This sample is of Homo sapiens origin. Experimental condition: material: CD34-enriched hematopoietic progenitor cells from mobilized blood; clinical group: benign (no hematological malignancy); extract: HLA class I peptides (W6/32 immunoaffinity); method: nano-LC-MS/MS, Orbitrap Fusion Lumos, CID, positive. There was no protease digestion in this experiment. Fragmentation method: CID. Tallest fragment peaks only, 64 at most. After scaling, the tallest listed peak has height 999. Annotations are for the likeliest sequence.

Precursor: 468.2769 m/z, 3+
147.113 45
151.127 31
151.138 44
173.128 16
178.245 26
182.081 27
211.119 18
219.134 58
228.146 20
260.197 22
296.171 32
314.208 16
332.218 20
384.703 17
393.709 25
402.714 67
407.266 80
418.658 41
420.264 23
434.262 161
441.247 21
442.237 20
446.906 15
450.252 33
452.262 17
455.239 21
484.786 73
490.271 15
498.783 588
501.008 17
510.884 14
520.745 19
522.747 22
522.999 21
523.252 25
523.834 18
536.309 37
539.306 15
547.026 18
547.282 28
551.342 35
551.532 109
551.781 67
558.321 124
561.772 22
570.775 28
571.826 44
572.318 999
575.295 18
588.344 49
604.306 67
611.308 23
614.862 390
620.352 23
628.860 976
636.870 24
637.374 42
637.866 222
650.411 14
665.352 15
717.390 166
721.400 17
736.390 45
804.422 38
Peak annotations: y1 +K (147.113) | y2 +L (260.197) | y3 +F (407.266) | y4 +E (536.309) | y5 +E (665.352) | y6 +A (736.390) | y10^2 (588.344) | b2 +AR (228.146) | b8^2 (434.262) | b9^2 +E (498.783) | b10^2 +F (572.318) | b11^2 +L (628.860) | b2-NH3 (211.119) | b5-NH3 (551.342) | b6-NH3 (650.411) | b9-NH3^2 (490.271) | b11-NH3^2 (620.352)
Peptide: ARARIVAEEFLK
Confidence: 0.99
Calculated monoisotopic mass: 1401.8092 Da
Error: -0.3 ppm
Bonds covered: 7 of 11
Residues whose order the peaks leave open: A1-R2, A3-V6